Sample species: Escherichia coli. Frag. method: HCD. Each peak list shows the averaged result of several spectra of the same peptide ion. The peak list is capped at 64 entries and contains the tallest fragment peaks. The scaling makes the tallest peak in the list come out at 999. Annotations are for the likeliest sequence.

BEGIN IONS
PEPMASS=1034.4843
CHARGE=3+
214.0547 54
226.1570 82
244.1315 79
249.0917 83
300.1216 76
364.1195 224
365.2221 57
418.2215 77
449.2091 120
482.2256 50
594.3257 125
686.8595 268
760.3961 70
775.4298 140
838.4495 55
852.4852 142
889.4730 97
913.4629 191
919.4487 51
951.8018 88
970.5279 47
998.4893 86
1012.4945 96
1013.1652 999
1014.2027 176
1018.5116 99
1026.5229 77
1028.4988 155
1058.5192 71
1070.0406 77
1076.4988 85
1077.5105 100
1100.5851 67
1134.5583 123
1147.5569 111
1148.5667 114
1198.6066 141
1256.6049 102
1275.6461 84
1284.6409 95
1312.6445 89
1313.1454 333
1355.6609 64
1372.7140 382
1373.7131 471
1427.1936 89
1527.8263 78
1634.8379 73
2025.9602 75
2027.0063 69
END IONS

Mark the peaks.
y3	418.2215
y6	775.4298
y7	889.4730
y8	1018.5116
y9	1147.5569
y10	1275.6461
y11	1372.7140
y11^2	686.8595
y12^2	760.3961
y13	1634.8379
y16	2025.9602
y17^2	1070.0406
y18^2	1134.5583
y19^2	1198.6066
y21^2	1284.6409
y22^2	1313.1454
y23^3	913.4629
y24^2	1427.1936
y24^3	951.8018
b2	249.0917
b3	364.1195
b9^2	482.2256
b10	1076.4988
y11-NH3	1355.6609
b3-CH4SO	300.1216
b10-CH4SO	1012.4945
b10-H2O	1058.5192
prec-CH4SO^3	1013.1652
prec-H2O^3	1028.4988
internal PK	226.1570
internal DK	244.1315
b10 iso1	1077.5105
y9 iso1	1148.5667
y11 iso1	1373.7131

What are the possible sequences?
TM[Oxidation]DIGGDKELPYMN[Deamidated]FPKEENPFLGWR 0.99